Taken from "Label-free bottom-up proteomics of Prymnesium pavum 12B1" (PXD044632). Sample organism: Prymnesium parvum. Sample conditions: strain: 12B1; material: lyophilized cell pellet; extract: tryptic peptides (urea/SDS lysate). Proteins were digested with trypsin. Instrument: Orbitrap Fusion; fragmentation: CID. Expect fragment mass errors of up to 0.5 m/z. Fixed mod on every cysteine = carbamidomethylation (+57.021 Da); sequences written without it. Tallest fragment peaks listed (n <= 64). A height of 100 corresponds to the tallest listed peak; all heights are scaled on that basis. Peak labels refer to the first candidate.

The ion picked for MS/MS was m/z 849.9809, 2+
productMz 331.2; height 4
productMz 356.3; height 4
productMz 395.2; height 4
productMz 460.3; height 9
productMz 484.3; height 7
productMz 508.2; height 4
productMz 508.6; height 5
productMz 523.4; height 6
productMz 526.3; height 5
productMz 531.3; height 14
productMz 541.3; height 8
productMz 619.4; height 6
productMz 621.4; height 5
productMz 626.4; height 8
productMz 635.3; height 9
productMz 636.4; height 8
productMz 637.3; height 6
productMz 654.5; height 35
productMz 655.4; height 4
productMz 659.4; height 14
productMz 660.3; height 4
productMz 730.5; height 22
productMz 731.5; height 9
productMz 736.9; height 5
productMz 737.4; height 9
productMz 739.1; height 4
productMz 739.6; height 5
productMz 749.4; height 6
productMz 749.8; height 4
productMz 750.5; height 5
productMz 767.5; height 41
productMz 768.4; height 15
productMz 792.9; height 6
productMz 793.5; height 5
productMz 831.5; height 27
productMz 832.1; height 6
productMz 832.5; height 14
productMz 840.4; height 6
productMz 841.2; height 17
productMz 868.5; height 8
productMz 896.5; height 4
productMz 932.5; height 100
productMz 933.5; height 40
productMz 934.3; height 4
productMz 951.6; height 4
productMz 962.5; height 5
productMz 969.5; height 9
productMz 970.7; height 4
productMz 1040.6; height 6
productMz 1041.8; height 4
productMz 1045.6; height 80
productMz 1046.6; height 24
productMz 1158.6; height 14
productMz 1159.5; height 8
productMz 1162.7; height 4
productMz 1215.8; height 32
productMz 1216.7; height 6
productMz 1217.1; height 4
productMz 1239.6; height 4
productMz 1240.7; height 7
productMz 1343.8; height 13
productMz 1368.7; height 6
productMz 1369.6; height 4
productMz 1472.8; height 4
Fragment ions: 331.2 y3 | 356.3 b3 | 460.3 y4 | 484.3 b4 | 531.3 y5 | 541.3 b5 | 626.4 a6 | 654.5 b6 | 655.4 b6 isotope | 659.4 y6 | 660.3 y6 isotope | 730.5 y7 | 731.5 y7 isotope | 736.9 y14++ | 739.6 a7 | 749.4 b7-H2O | 767.5 b7 | 768.4 b7 isotope | 793.5 y15++ | 831.5 y8 | 841.2 prec-H2O++ | 868.5 b8 | 932.5 y9 | 933.5 y9 isotope | 951.6 b9-H2O | 969.5 b9 | 1040.6 b10 | 1045.6 y10 | 1046.6 y10 isotope | 1158.6 y11 | 1159.5 y11 isotope | 1215.8 y12 | 1216.7 y12 isotope | 1239.6 b12 | 1343.8 y13 | 1368.7 b13 | 1369.6 b13 isotope | 1472.8 y14
Matches: {"LLEQGLITTAQAELAK": "99%"}
PTMs: none; Elemental formula: C75H131N19O25; Calculated mass: 1697.9564 Da; Precursor mass error: -5.4 ppm; Intensity explained: 81%; Backbone bonds with an ion: 13 of 15; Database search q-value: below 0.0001; Protein: Uncharacterized protein (AB1Y20_012737, A0AB34ILH2); Organism: Prymnesium parvum; Measured neutral mass: 1697.947 Da